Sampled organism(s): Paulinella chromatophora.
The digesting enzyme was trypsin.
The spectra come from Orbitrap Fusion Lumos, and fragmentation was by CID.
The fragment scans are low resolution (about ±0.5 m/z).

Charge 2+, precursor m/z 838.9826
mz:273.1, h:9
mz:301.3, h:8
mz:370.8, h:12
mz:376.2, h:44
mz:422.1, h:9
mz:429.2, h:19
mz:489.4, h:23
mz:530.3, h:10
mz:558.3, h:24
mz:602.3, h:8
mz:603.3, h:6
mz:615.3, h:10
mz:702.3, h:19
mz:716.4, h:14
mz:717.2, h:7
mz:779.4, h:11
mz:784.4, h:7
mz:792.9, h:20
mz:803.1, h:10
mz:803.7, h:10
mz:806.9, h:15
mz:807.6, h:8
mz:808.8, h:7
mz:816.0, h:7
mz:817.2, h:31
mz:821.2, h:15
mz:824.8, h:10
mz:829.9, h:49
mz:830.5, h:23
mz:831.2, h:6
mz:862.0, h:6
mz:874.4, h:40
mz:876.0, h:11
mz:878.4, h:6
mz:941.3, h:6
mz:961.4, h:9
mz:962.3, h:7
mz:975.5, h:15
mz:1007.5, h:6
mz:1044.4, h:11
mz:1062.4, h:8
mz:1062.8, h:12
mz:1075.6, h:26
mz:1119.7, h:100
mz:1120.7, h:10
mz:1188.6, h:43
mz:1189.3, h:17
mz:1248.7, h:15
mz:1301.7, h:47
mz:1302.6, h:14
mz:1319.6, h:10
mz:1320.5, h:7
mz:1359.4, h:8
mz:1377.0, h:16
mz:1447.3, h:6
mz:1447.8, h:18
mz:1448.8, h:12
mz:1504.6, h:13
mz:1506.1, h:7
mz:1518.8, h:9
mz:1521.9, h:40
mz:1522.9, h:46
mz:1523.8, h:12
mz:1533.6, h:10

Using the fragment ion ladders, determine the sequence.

The precursor appears at m/z 838.9826 with charge 2+; its neutral mass is 1675.951 Da.

y series, read from the C-terminus, beginning at water plus a proton (19.018):
y1 376.2: +357.2 = K(+229.16)
y2 489.4: +113.2 = L/I
y3 602.3: +112.9 = L/I
y4 716.4: +114.1 = N
y6 874.4: +158.0 = tentatively A + S, or G + T, order unknown
y7 975.5: +101.1 = T
y9 1119.7: +144.2 = tentatively G + S, order unknown
y10 1248.7: +129.0 = E
The whole peptide (MH+) lies 428.3 above the last y ion, matching tentatively A + Q, after taking off the terminal +229.16, order unknown

b ions read from the N-terminal end; the starting point is a proton (1.007):
b2 429.2: +428.2 = tentatively A + Q, after taking off the terminal +229.16, order unknown
b3 558.3: +129.1 = E
b4 615.3: +57.0 = G
b5 702.3: +87.0 = S
b? 961.4: +259.1 = tentatively C(+57.02) + V, or M + Q, order unknown
b? 1075.6: +114.2 = N
b? 1188.6: +113.0 = L/I
b? 1301.7: +113.1 = L/I
From the last b ion to the whole peptide (MH+, less water): 357.2 = K(+229.16)

Putting the steps together: [428.2 Da]EGST[158.0 Da]NLLK[TMT6plex]. This is not a full sequence. Read L as L or I.

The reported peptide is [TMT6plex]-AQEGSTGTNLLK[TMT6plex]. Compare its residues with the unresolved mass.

428.2 Da is [TMT6plex]-AQ, whose residues add up to 428.259.
158.0 Da is GT, whose residues add up to 158.069.
Its calculated mass is 1675.951 Da, and the precursor gives 1675.951.

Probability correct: 99%
What each peak is:
a1	273.1
y1	376.2
b2	429.2
y2	489.4
a3	530.3
b3	558.3
y3	602.3
b4	615.3
b5	702.3
y4	716.4
y4 isotope	717.2
parent-H2O++	829.9
y6	874.4
b8	961.4
y7	975.5
b9	1075.6
y9	1119.7
y9 isotope	1120.7
b10	1188.6
y10	1248.7
b11	1301.7
b11 isotope	1302.6